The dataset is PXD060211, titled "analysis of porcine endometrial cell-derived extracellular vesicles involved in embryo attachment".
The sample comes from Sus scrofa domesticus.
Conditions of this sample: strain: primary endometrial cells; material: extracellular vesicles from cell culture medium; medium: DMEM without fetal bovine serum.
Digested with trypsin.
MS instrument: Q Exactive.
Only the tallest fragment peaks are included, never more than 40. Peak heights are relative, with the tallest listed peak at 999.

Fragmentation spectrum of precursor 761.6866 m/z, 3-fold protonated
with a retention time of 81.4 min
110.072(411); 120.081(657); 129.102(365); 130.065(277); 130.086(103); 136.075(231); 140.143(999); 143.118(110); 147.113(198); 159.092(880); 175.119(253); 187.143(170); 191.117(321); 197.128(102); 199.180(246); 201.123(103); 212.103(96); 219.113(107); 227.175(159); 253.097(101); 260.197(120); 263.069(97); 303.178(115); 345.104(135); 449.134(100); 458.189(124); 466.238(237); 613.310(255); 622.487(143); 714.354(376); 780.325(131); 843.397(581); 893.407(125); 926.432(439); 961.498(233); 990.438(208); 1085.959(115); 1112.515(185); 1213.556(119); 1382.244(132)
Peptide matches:
1. AFGEM(+15.99)DILLTWM(+15.99)ETFYQR	firm, 99%
Modified residues: oxidation on M5 and oxidation on M12
Matched intensity: 59%
Cleavages seen: 10 of 17
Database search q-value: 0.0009
Neutral mass: 2282.038 Da
Residues the ladder does not order: A1-F2, G3-I7, L9-W11
Matched peaks:
F immonium: 120.081
Y immonium: 136.075
W immonium: 159.092
y1: 175.119
a2: 191.117
IL-CO internal: 199.180
b2: 219.113
IL internal: 227.175
M(+15.99)D internal: 263.069
y2: 303.178
GEM(+15.99)D internal: 449.134
y3: 466.238
y4: 613.310
y5: 714.354
b7: 780.325
y6: 843.397
b8: 893.407
y7-CH4SO: 926.432
y7: 990.438
y8-CH4SO: 1112.515
y9-CH4SO: 1213.556